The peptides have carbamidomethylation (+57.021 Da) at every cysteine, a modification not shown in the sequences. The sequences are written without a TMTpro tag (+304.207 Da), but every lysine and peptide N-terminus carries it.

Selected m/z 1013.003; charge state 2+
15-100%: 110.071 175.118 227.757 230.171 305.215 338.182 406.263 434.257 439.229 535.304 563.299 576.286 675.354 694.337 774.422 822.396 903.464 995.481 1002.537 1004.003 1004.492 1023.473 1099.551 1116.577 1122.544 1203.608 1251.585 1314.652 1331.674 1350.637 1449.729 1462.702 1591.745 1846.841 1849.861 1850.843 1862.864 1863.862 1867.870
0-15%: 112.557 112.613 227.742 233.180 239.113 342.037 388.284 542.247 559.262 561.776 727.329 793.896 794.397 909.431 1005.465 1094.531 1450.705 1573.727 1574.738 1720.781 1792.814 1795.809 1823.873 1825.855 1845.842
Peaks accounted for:
175.12,y1
338.18,y2
439.23,y3
576.29,y4
675.35,y5
774.42,y6
903.46,y7
1002.54,y8
1116.58,y9
1203.61,y10
1331.67,y11
1462.70,y12
1591.75,y13
434.26,b1
563.30,b2
694.34,b3
822.40,b4
909.43,b5
1023.47,b6
1122.54,b7
1251.59,b8
1350.64,b9
1449.73,b10
793.90,b11++
559.26,y4-NH3
1099.55,y9-NH3
1314.65,y11-NH3
1573.73,y13-H2O
1574.74,y13-NH3
1005.47,b6-H2O
406.26,a1
535.30,a2
794.40,a4
995.48,a6
1004.00,p-H2O++
1004.49,p-NH3++
239.11,int HT
110.07,imm H
305.22,cleaved tag
Suggested sequence: EEMQSNVEVVHTYR
Est. probability: 0.99
Monoisotopic mass: 2023.9958 Da
Cleavages seen: 13 of 13
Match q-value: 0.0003
Source protein: Protein NDRG1 (NDRG1, Q92597)
Residues: 199-212
Order taken from the database: none

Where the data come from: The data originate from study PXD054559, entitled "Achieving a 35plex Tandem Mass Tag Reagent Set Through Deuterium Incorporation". This sample is of Homo sapiens origin. Sample conditions: material: cells. The digest was prepared with trypsin. The spectra were recorded with HCD fragmentation.